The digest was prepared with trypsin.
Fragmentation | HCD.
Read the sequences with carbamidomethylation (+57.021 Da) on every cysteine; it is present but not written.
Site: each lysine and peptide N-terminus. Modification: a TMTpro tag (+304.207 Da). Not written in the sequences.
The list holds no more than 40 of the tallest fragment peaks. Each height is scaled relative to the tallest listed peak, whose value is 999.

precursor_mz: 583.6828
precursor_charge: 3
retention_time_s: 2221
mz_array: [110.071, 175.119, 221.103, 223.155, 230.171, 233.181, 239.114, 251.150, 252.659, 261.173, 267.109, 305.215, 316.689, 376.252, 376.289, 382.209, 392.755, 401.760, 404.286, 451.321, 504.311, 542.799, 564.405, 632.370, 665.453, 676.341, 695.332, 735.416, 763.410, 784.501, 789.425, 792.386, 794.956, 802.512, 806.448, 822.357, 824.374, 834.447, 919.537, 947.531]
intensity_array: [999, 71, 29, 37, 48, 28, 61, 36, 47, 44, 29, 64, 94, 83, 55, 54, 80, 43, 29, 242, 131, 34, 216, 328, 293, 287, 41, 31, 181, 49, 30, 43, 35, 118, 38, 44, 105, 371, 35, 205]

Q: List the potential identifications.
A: AQQMALHTLK
ID confidence: very high, 99%

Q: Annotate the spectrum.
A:
imm H: 110.071
int. HT-H2O: 221.103
int. LH-CO: 223.155
int. HT: 239.114
int. LH: 251.150
whole tag: 305.215
b1: 376.252
y4-H2O(2+): 392.755
y4(2+): 401.760
y1: 451.321
b2: 504.311
b7(2+): 542.799
y2: 564.405
b3: 632.370
y3: 665.453
a4: 735.416
b4: 763.410
y4-H2O: 784.501
y4: 802.512
a5: 806.448
b5: 834.447
a6: 919.537
b6: 947.531

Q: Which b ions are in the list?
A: b1, b2, b3, b4, b5, b6 and b7.